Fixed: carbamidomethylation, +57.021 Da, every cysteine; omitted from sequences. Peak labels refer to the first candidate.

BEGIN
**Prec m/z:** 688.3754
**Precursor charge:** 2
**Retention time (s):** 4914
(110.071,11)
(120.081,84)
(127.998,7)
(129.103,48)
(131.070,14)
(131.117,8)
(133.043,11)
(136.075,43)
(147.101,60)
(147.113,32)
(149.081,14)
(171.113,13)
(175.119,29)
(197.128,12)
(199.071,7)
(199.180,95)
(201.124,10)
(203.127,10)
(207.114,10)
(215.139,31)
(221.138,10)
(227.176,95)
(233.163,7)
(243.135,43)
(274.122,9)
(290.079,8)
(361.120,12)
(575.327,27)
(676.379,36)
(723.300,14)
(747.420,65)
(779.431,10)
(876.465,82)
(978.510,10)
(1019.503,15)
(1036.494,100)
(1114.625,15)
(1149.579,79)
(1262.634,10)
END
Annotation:
y1 175.119
y6 676.379
y7 747.420
y8 876.465
y9 1036.494
y10 1149.579
b2 227.176
a2 199.180
int. AV 171.113
int. LC 274.122
int. CE 290.079
int. CEA 361.120
immonium C(cam) 133.043
Rank 1: LLLCEATAVVMR
Confidence in the match: firm, 99%
Other candidates: none found
Monoisotopic mass: 1374.7363 Da
Matched intensity: 53%
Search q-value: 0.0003
Protein match: arginine--tRNA ligase (LOC101261392, A0A3Q7J2Z9)
Protein positions: 565-576
Protein's organism: Solanum lycopersicum
Order not fixed by the main ion series: T7-M11

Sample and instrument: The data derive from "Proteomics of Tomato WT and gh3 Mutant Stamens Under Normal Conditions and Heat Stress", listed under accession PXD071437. Organism of origin: Solanum lycopersicum. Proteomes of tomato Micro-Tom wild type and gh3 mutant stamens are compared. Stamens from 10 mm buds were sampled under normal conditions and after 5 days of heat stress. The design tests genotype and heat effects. The peptides come from proteins digested with trypsin. The instrument was Q Exactive.